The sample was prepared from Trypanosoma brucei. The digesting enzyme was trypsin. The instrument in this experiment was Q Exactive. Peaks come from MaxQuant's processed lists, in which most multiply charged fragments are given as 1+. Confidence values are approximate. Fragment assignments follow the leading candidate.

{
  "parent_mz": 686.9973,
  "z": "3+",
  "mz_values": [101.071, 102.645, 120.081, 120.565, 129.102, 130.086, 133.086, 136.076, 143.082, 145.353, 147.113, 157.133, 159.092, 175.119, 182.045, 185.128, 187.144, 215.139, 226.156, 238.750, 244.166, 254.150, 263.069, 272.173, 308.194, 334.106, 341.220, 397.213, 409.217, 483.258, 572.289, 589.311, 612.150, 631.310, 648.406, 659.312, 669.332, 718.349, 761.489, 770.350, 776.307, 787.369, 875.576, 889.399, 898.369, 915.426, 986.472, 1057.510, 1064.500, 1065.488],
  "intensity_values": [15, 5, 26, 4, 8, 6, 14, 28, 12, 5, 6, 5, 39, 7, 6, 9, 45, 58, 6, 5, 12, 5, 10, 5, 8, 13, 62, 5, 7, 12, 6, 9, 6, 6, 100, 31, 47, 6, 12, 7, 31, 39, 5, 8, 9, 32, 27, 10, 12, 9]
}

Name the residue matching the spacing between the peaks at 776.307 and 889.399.
The residue mass of leucine or isoleucine (L/I) is 113.084, which matches the gap of 113.092.

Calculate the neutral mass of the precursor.
Using (m/z − 1.00728) × 3, the mass is 2057.970 Da.

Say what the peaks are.
175.119 = y1, 409.217 = y3, 572.289 = y4, 659.312 = y5, 787.369 = y6, 915.426 = y7, 986.472 = y8, 1057.510 = y9, 263.069 = b2, 334.106 = b3, 776.307 = b7, 889.399 = b8, 770.350 = y6-NH3, 101.071 = imm(Q), 120.081 = imm(F), 136.076 = imm(Y)

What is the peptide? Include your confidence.
DM[Oxidation]AIAEELLAAQQSYFSR (near certain, 99%)

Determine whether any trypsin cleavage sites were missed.
No missed sites.